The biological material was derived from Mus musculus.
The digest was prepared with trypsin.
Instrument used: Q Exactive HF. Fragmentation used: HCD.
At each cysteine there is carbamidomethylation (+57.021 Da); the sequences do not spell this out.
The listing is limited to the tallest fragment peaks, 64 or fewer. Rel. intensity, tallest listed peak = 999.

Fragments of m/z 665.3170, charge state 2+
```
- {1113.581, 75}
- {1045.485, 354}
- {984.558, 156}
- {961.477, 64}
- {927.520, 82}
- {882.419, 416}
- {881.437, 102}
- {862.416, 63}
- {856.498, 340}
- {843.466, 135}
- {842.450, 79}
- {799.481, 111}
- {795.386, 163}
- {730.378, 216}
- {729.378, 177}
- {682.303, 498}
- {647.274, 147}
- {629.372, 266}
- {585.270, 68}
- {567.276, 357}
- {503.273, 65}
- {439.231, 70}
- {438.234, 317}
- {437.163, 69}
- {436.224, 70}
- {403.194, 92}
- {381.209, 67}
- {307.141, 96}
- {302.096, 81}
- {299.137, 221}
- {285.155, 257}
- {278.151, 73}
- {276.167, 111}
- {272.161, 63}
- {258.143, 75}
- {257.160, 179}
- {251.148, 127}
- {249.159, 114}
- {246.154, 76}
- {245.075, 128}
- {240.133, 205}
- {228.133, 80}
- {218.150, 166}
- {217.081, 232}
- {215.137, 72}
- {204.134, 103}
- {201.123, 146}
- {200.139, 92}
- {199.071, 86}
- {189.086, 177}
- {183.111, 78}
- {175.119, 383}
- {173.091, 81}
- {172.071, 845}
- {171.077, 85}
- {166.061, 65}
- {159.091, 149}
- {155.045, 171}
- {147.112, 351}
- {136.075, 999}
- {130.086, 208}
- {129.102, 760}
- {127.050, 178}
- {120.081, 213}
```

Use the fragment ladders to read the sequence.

Taking the precursor at m/z 665.3170 with its charge of 2+, we get a neutral mass of 1328.619 Da.

For the y series, read from the C-terminus and start from water plus a proton (19.018):
y1 147.112: +128.094 = K
y2 218.150: +71.038 = A
y3 381.209: +163.059 = Y
y4 438.234: +57.025 = G
y5 567.276: +129.042 = E
y6 682.303: +115.027 = a gap consistent with D
y7 795.386: +113.083 = L/I
y8 882.419: +87.033 = S
y9 1045.485: +163.066 = Y
From the final y ion to the whole peptide (MH+): 284.14 = a gap, perhaps F + H, or Q + R

b fragments, read from the N-terminus, starting with one proton (1.007):
b2 172.071: +171.064 = a gap, perhaps G + N
b3 285.155: +113.084 = L/I

Reading, N- to C-terminus: <gap 171.064>LYSL<gap 115.027>EGYAK (unresolved stretches are given as masses). I and L are not distinguished.

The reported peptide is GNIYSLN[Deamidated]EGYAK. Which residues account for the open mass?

171.064 Da is GN, whose residues add up to 171.064.
115.027 Da is N[Deamidated], whose residues add up to 115.027.
Peptide mass: 1328.625 Da (calculated).

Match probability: 99%
Peaks accounted for:
129.10 → y1-H2O
130.09 → y1-NH3
136.08 → Imm-Y
147.11 → y1
155.05 → b2-NH3
172.07 → b2
200.14 → y2-H2O
201.12 → y2-NH3
217.08 → int(N[Deamidated]E-CO)
218.15 → y2
228.13 → int(NI)
245.08 → int(N[Deamidated]E)
257.16 → a3
285.16 → b3
302.10 → int(N[Deamidated]EG)
381.21 → y3
438.23 → y4
567.28 → y5
682.30 → y6
795.39 → y7
882.42 → y8
1045.49 → y9